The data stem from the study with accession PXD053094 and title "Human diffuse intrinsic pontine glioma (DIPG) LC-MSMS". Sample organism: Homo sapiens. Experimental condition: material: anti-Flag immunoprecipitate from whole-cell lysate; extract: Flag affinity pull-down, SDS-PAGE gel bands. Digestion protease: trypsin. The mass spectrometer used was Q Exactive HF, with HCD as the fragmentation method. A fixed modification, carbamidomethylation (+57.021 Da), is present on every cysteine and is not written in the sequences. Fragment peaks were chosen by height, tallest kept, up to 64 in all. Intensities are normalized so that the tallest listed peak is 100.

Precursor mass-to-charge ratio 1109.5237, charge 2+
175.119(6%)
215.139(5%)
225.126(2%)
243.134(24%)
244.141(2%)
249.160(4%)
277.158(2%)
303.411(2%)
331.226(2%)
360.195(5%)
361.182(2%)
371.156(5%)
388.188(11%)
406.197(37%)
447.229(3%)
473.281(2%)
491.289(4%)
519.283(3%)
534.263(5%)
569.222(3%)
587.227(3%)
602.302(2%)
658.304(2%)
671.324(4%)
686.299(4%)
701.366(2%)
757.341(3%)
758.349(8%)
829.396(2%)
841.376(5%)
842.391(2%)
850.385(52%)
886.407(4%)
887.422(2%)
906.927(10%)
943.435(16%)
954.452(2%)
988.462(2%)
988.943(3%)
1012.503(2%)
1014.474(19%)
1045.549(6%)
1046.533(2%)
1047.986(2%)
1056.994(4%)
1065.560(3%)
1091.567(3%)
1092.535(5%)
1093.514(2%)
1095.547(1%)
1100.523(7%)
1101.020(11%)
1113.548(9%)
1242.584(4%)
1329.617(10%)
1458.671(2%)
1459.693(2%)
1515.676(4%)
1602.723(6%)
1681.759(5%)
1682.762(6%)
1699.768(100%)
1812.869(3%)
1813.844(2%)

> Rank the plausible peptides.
{"ELYIPSGESEVAGGASHSSGQR": 0.99}

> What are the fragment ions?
[(175.119, "y1"), (360.195, "y3"), (447.229, "y4"), (534.263, "y5"), (671.324, "y6"), (758.349, "y7"), (829.396, "y8"), (886.407, "y9"), (943.435, "y10"), (1014.474, "y11"), (1113.548, "y12"), (1242.584, "y13"), (1329.617, "y14"), (1458.671, "y15"), (1515.676, "y16"), (1602.723, "y17"), (1699.768, "y18"), (850.385, "y18²⁺"), (906.927, "y19²⁺"), (988.462, "y20²⁺"), (243.134, "b2"), (406.197, "b3"), (519.283, "b4"), (1681.759, "y18-H2O"), (841.376, "y18-H2O²⁺"), (225.126, "b2-H2O"), (388.188, "b3-H2O"), (215.139, "a2"), (491.289, "a4"), (1100.523, "parent-H2O²⁺"), (1101.020, "parent-NH3²⁺"), (371.156, "internal PSGE"), (587.227, "internal PSGESE"), (1682.762, "y18-H2O isotope")]

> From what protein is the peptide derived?
Synemin (SYNM, O15061), residues 1072 to 1093.

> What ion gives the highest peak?
m/z 1699.768 is identified as y18, representing the last 18 residues (PSGESEVAGGASHSSGQR), charge 1+.

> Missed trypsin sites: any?
Count: 0.

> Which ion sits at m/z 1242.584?
The peak at m/z 1242.584 is y13: the last 13 residues (EVAGGASHSSGQR), charge 1+.